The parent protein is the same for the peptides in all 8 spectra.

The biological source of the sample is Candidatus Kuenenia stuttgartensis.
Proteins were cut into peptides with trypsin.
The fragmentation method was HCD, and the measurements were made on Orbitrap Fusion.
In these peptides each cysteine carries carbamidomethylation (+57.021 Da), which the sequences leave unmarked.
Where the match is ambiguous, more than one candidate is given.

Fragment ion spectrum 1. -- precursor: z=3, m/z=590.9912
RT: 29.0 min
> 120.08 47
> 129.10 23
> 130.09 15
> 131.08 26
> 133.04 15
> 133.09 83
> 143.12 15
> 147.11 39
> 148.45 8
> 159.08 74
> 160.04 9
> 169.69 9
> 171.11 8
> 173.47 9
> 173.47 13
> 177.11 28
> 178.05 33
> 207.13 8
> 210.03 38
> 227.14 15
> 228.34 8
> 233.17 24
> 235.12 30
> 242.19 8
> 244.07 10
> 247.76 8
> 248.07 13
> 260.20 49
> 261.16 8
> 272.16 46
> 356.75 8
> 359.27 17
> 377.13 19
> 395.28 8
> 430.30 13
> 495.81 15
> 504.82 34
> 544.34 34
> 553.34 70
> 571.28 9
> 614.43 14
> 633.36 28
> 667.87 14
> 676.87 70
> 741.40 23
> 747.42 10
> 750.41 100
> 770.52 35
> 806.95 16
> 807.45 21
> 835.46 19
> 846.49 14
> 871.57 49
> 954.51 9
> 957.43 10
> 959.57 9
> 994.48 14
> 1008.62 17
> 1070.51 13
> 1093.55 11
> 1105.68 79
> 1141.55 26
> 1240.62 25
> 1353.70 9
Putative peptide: TGLFSCPHTGVALAVLK
Estimated probability: 99%
Annotated peaks:
147.11 y1
260.20 y2
359.27 y3
430.30 y4
614.43 y6
770.52 y8
871.57 y9
1008.62 y10
504.82 y10 2+
1105.68 y11
553.34 y11 2+
633.36 y12 2+
676.87 y13 2+
750.41 y14 2+
806.95 y15 2+
835.46 y16 2+
159.08 b2
272.16 b3
129.10 y1-H2O
130.09 y1-NH3
242.19 y2-H2O
495.81 y10-H2O 2+
544.34 y11-H2O 2+
667.87 y13-H2O 2+
741.40 y14-H2O 2+
131.08 a2
143.12 int. GL-CO
171.11 int. GL
207.13 int. PH-CO
233.17 int. LF-CO
235.12 int. PH
248.07 int. SC
261.16 int. LF
120.08 imm. F
133.04 imm. C(cam)
807.45 y15 2+ iso1

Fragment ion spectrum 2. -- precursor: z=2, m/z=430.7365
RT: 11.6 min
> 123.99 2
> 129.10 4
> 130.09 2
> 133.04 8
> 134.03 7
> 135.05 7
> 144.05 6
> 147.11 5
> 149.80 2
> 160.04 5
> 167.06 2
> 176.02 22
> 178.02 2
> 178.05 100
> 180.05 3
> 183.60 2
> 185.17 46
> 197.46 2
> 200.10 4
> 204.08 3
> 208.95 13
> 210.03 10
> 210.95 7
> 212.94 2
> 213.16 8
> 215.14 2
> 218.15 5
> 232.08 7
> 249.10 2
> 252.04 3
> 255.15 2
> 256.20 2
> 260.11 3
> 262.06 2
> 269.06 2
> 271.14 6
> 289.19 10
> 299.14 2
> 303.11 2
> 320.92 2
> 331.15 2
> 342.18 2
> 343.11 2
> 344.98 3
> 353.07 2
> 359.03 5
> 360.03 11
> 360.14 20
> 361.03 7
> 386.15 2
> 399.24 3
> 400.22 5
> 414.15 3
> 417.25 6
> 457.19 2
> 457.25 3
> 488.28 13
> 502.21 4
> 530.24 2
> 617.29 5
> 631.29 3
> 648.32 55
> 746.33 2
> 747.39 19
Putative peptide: IVCAQAAK
Estimated probability: 99%
Annotated peaks:
147.11 y1
218.15 y2
289.19 y3
417.25 y4
488.28 y5
648.32 y6
747.39 y7
213.16 b2
129.10 y1-H2O
130.09 y1-NH3
399.24 y4-H2O
400.22 y4-NH3
631.29 y6-NH3
185.17 a2
271.14 int. AQA
331.15 int. VCA
342.18 int. AQAA
360.14 int. CAQ
133.04 imm. C(cam)

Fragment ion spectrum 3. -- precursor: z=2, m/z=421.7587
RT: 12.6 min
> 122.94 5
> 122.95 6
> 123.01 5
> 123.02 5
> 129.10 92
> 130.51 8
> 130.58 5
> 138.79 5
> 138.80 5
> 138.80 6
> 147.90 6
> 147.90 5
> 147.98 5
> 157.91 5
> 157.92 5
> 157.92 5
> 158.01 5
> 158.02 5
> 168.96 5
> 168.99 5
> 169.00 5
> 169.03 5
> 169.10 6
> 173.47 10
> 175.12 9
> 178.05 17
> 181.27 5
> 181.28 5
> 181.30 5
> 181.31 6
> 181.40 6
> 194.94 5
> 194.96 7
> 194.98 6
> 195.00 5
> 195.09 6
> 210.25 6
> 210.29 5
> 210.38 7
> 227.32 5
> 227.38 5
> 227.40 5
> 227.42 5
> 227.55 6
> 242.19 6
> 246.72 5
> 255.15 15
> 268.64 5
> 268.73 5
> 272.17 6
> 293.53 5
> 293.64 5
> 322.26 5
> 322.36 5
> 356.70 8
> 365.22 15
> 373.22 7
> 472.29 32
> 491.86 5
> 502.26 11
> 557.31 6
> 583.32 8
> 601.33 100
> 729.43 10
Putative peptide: LKEVTPR
Estimated probability: 99%
Annotated peaks:
175.12 y1
272.17 y2
373.22 y3
472.29 y4
601.33 y5
729.43 y6
365.22 y6 2+
242.19 b2
255.15 y2-NH3
583.32 y5-H2O
356.70 y6-NH3 2+

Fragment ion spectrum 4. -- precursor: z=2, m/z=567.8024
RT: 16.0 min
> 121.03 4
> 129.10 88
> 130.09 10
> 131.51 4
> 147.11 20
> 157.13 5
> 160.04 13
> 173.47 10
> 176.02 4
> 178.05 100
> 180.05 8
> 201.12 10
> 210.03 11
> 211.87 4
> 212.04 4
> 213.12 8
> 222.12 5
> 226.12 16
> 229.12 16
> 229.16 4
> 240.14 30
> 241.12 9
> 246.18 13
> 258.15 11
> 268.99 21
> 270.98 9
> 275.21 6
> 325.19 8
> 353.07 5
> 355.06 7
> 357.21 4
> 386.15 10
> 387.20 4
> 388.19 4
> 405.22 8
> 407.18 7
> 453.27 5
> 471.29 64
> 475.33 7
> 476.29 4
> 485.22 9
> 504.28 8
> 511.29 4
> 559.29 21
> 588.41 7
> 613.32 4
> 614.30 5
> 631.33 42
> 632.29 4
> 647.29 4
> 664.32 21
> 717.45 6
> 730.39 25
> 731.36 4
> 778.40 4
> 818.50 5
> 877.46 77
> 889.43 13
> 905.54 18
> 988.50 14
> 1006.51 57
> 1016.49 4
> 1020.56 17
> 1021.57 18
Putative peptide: KEFVCPQVK
Estimated probability: 99%
Annotated peaks:
147.11 y1
246.18 y2
471.29 y4
631.33 y5
730.39 y6
877.46 y7
1006.51 y8
258.15 b2
405.22 b3
504.28 b4
664.32 b5
889.43 b7
988.50 b8
129.10 y1-H2O
130.09 y1-NH3
357.21 y3-NH3
614.30 y5-NH3
240.14 b2-H2O
241.12 b2-NH3
387.20 b3-H2O
388.19 b3-NH3
647.29 b5-NH3
476.29 a4
559.29 parent-NH3 2+
226.12 int. PQ
325.19 int. PQV
386.15 int. CPQ
407.18 int. FVC
485.22 int. VCPQ

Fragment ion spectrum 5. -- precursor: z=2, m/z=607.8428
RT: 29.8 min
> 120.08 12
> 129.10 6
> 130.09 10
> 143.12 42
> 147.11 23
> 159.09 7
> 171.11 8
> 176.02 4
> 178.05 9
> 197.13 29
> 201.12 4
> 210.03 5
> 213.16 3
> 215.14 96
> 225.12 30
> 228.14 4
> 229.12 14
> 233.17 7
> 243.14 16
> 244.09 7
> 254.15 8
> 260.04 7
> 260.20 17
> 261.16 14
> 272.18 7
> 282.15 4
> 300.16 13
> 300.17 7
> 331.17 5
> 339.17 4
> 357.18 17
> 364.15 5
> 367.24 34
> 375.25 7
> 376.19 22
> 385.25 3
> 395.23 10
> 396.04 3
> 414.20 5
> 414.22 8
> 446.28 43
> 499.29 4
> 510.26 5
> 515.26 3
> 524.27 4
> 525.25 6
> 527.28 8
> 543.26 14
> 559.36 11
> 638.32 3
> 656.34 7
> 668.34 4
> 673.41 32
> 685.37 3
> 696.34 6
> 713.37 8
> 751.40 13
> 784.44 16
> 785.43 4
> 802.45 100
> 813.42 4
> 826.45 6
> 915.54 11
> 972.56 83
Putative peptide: ELGIENIWIK
Estimated probability: 99%
Annotated peaks:
147.11 y1
260.20 y2
446.28 y3
559.36 y4
673.41 y5
802.45 y6
915.54 y7
972.56 y8
243.14 b2
300.16 b3
129.10 y1-H2O
130.09 y1-NH3
784.44 y6-H2O
785.43 y6-NH3
225.12 b2-H2O
282.15 b3-H2O
395.23 b4-H2O
524.27 b5-H2O
638.32 b6-H2O
751.40 b7-H2O
215.14 a2
143.12 int. LG-CO
171.11 int. LG
228.14 int. NI
244.09 int. EN
272.18 int. IW-CO
300.17 int. IW
339.17 int. IEN-H2O
357.18 int. IEN
414.20 int. GIEN
414.22 int. NIW
543.26 int. ENIW
159.09 imm. W

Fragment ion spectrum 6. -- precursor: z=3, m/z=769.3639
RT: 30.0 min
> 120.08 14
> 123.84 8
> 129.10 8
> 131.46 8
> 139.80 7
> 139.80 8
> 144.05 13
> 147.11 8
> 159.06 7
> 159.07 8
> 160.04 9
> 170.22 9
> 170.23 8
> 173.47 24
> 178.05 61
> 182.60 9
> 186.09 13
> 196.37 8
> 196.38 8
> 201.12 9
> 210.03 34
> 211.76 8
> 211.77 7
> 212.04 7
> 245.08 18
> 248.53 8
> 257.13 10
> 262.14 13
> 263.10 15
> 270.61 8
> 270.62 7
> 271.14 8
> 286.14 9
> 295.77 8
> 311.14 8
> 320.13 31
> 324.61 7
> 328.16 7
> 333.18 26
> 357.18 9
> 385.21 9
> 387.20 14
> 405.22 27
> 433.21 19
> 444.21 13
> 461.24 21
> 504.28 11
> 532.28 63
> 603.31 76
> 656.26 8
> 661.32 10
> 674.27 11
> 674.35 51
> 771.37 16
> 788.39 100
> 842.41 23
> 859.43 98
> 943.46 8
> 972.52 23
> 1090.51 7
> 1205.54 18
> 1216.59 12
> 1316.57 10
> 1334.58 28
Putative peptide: FDGIVEQATEDELANAAAQADK
Estimated probability: 99%
Annotated peaks:
147.11 y1
262.14 y2
333.18 y3
461.24 y4
603.31 y6
674.35 y7
788.39 y8
859.43 y9
972.52 y10
1216.59 y12
263.10 b2
320.13 b3
433.21 b4
532.28 b5
661.32 b6
1090.51 b10
1205.54 b11
1334.58 b12
129.10 y1-H2O
444.21 y4-NH3
771.37 b7-H2O
842.41 b8-H2O
943.46 b9-H2O
1316.57 b12-H2O
405.22 a4
504.28 a5
186.09 int. AN
245.08 int. ED
257.13 int. ANA
271.14 int. AAQ
286.14 int. DGI
328.16 int. ANAA
357.18 int. VEQ
385.21 int. DGIV
120.08 imm. F

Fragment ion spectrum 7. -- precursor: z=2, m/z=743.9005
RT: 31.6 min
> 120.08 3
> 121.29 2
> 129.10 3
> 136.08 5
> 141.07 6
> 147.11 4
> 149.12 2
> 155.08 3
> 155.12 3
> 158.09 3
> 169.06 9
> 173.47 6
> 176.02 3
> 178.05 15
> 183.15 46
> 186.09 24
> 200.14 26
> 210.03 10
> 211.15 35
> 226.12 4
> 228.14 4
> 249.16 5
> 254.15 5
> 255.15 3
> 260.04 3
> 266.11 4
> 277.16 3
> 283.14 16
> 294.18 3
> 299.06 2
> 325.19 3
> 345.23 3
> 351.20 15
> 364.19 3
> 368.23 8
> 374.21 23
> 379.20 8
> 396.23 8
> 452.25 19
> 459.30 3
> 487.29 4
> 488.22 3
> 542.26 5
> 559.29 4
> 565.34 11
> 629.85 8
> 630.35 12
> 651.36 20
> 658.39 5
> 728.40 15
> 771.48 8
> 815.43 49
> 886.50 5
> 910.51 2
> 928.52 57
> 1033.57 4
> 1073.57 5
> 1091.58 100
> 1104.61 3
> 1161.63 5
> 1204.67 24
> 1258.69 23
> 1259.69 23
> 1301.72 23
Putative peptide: ANPLYLSYLTGFK
Estimated probability: 99%
Annotated peaks:
147.11 y1
294.18 y2
351.20 y3
452.25 y4
565.34 y5
728.40 y6
815.43 y7
928.52 y8
1091.58 y9
1204.67 y10
1301.72 y11
651.36 y11 2+
186.09 b2
283.14 b3
396.23 b4
559.29 b5
129.10 y1-H2O
277.16 y2-NH3
910.51 y8-H2O
1073.57 y9-H2O
169.06 b2-NH3
266.11 b3-NH3
379.20 b4-NH3
542.26 b5-NH3
158.09 a2
255.15 a3
368.23 a4
183.15 int. PL-CO
211.15 int. PL
325.19 int. NPL
364.19 int. YLS
374.21 int. PLY
487.29 int. PLYL
120.08 imm. F
136.08 imm. Y

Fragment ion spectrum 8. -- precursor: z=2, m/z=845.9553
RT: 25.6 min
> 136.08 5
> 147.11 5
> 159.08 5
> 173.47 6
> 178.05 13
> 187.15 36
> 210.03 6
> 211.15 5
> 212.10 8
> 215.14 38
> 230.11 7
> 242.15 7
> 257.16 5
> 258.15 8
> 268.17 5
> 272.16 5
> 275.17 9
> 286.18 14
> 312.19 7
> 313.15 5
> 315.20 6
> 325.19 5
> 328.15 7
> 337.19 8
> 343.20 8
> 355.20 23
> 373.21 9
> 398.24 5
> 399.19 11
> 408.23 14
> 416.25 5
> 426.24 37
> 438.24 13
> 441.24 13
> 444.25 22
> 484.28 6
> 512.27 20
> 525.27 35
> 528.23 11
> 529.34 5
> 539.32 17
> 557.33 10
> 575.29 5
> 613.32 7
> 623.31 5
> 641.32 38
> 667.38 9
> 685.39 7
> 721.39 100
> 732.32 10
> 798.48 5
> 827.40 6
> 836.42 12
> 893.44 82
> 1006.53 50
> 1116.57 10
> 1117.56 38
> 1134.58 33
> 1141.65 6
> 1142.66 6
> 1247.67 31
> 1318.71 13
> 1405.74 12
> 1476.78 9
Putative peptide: TLASAIQIGDPVSYQK
Estimated probability: 99%
Annotated peaks:
147.11 y1
275.17 y2
438.24 y3
525.27 y4
721.39 y6
836.42 y7
893.44 y8
1006.53 y9
1134.58 y10
1247.67 y11
1318.71 y12
1405.74 y13
1476.78 y14
215.14 b2
286.18 b3
373.21 b4
444.25 b5
557.33 b6
685.39 b7
798.48 b8
257.16 y2-H2O
258.15 y2-NH3
1116.57 y10-H2O
1117.56 y10-NH3
268.17 b3-H2O
355.20 b4-H2O
426.24 b5-H2O
539.32 b6-H2O
667.38 b7-H2O
187.15 a2
416.25 a5
529.34 a6
159.08 int. AS
212.10 int. ASA-H2O
230.11 int. ASA
242.15 int. IQ
272.16 int. LAS
343.20 int. LASA
399.19 int. DPVS
575.29 int. PVSYQ
136.08 imm. Y

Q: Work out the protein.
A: Threonine synthase (KsCSTR_15440, Q1Q1K9, Kuenenia stuttgartiensis).

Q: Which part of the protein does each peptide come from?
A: KEFVCPQVK (73-81), ELGIENIWIK (104-113), IVCAQAAK (283-290), ANPLYLSYLTGFK (291-303), TLASAIQIGDPVSYQK (313-328), FDGIVEQATEDELANAAAQADK (336-357), TGLFSCPHTGVALAVLK (358-374), LKEVTPR (411-417).

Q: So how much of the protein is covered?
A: The peptides cover 102 of the 445 residues, i.e. 23%.